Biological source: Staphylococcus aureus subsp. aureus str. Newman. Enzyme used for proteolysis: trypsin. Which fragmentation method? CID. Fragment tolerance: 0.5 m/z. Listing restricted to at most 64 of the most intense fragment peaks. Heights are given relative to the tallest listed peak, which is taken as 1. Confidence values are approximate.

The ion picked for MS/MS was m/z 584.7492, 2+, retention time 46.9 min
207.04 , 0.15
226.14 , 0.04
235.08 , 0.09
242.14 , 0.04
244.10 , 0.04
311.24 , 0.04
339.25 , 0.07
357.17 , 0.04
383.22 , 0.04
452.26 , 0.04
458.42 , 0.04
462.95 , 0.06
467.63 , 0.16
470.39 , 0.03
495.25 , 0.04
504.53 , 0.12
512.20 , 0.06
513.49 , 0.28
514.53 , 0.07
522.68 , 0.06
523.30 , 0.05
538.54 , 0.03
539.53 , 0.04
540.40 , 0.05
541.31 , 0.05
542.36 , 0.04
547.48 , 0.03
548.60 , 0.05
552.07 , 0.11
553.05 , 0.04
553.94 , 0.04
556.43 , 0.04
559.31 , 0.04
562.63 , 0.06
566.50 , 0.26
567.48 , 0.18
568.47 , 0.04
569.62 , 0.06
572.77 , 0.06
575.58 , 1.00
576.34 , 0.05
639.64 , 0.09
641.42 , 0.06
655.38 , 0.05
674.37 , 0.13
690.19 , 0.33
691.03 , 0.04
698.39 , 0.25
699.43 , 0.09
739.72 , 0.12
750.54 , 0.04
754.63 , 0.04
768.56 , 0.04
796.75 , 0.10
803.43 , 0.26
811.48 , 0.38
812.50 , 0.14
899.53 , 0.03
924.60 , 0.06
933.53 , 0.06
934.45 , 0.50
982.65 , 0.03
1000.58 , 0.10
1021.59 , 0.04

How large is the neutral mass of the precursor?
(m/z − 1.00728) × 2 = 1167.484 Da.

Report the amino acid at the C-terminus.
K (lysine).

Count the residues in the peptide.
Number of residues: 10.

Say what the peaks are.
| m/z | ion |
|---|---|
| 575.58 | precursor-H2O++ |
| 934.45 | y8 |
| 803.43 | y7 |
| 467.63 | y8++ |
| 207.04 | a2 |
| 674.37 | y6 |
| 235.08 | b2 |
| 559.31 | y5 |
| 458.42 | y4 |
| 495.25 | b4 |
| 242.14 | y2 |

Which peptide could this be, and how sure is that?
SFMEDTSESK[Label:13C(6)15N(2)]
Certainty: confident